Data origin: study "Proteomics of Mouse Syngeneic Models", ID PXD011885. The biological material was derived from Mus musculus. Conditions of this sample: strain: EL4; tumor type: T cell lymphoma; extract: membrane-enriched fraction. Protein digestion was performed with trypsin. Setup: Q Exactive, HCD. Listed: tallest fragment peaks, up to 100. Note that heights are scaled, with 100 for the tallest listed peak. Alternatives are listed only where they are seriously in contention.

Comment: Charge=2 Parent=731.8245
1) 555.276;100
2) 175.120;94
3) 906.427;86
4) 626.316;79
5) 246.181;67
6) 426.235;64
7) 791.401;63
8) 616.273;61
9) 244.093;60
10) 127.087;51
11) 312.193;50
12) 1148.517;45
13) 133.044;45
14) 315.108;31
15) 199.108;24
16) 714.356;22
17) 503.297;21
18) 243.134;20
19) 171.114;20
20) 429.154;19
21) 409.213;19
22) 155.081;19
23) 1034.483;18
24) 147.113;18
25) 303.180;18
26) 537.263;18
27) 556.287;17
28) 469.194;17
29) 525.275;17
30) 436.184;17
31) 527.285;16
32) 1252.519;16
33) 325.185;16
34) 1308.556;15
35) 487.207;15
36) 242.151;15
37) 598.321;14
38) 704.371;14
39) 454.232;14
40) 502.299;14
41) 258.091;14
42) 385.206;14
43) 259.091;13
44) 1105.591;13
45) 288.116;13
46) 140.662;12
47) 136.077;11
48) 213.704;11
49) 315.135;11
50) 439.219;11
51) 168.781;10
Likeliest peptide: GPC(+57.02)NQDSSNSLQR
Match probability: 0.99
PTMs: carbamidomethylation on C3
Formula: C55H91N21O24S
Mass error: +5.3 ppm
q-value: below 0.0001
From protein: Sphingosine 1-phosphate receptor 5 (S1pr5, Q91X56)
Precursor neutral mass: 1461.634 Da
Annotated peaks:
175.120  y1
303.180  y2
503.297  y4
704.371  y6
791.401  y7
906.427  y8
1034.483  y9
1148.517  y10
1308.556  y11
155.081  b2
315.108  b3
429.154  b4
127.087  a2
133.044  imm(C(cam))